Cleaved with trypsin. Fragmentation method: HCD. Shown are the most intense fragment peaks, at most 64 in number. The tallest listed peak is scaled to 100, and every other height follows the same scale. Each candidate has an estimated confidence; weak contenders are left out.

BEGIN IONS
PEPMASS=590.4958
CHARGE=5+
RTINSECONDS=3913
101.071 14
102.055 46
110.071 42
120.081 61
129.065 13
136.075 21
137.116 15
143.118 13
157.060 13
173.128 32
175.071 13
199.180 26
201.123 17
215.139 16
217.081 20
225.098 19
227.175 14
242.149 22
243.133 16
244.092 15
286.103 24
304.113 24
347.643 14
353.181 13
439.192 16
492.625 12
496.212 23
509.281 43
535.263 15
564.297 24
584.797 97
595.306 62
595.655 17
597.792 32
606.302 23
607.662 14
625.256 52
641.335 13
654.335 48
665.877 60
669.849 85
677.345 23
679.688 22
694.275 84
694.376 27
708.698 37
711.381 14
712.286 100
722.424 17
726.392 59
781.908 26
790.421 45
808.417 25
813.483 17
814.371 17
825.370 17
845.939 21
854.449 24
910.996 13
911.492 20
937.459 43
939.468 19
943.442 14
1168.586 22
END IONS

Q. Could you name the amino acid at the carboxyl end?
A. Arginine, written R.

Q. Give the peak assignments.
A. y4 at 535.263, y5 +A at 606.302, y6 +A at 677.345, y8 +EH at 943.442, y10 +PK at 1168.586, y10++ at 584.797, y11++ +L at 641.335, y12++ +G at 669.849, y13++ +L at 726.392, y14++ +Q at 790.421, y15++ +Q at 854.449, y16++ +L at 910.996, y16+++ at 607.662, y18+++ +SE at 679.688, y19+++ +S at 708.698, b2 +HS at 225.098, b4 +VD at 439.192, b5 +G at 496.212, b6 +E at 625.256, b7 +S at 712.286, b8 +L at 825.370, b18++ at 939.468, y14-NH3++ at 781.908, y15-NH3++ at 845.939, b7-H2O at 694.275, b7-H2O++ at 347.643, SS-H2O internal at 157.060, SL-CO internal at 173.128, SS internal at 175.071, SL internal at 201.123, EL-CO internal at 215.139, ES internal at 217.081, LQ internal at 242.149, EL internal at 243.133, SSE-H2O internal at 286.103, SSE internal at 304.113, Q immonium at 101.071, E immonium at 102.055, H immonium at 110.071, y16++ 13C at 911.492

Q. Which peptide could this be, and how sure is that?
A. HSVDGESLSSELQQLGLPKEHAASLC[Carbamidomethyl]R [0.99]

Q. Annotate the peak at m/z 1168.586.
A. The ion y10 accounts for m/z 1168.586: the last 10 residues (PKEHAASLCR), charge 1+.

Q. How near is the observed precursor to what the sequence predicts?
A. -1.1 ppm, based on a calculated m/z of 590.4964.

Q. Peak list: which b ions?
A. b2, b4, b5, b6, b7, b8 and b18.